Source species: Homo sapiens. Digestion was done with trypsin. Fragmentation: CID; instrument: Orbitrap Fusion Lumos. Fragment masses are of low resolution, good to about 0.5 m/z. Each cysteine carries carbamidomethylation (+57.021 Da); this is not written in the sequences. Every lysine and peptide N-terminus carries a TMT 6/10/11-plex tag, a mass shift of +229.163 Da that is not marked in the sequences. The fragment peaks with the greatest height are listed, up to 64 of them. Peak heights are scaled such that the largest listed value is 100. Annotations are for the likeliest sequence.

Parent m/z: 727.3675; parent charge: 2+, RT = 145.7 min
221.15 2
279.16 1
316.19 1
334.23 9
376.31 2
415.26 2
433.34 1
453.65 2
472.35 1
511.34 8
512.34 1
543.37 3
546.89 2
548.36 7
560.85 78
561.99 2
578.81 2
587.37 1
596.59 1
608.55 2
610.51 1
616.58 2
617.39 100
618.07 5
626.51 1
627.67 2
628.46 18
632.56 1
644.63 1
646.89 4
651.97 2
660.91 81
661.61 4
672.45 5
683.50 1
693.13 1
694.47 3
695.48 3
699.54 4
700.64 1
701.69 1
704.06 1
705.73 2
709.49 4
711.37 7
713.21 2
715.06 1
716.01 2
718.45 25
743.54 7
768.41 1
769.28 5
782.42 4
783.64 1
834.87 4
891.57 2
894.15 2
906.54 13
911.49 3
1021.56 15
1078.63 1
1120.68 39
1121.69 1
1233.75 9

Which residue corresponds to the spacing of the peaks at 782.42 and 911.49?
They sit 129.07 apart, and that matches glutamate (E) (residue mass 129.04).

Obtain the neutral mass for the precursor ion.
Neutral mass: 1452.720 Da; formula: (m/z − 1.00728) × 2.

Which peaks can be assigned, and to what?
221.15,y2
334.23,y3
415.26,y4-H2O
433.34,y4
543.37,b3
548.36,y5
672.45,b4
711.37,y6
718.45,precursor-H2O²⁺
743.54,b5
782.42,y7
906.54,b6
911.49,y8
1021.56,b7
1120.68,b8
1121.69,b8 iso1
1233.75,b9

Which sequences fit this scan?
EIAEAYDVLSD (confidence 99%)

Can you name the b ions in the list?
b3, b4, b5, b6, b7, b8 and b9.

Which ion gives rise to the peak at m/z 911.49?
At m/z 911.49 the ion is y8, which denotes the last 8 residues (EAYDVLSD), charge 1+.

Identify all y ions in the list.
y2, y3, y4, y5, y6, y7 and y8.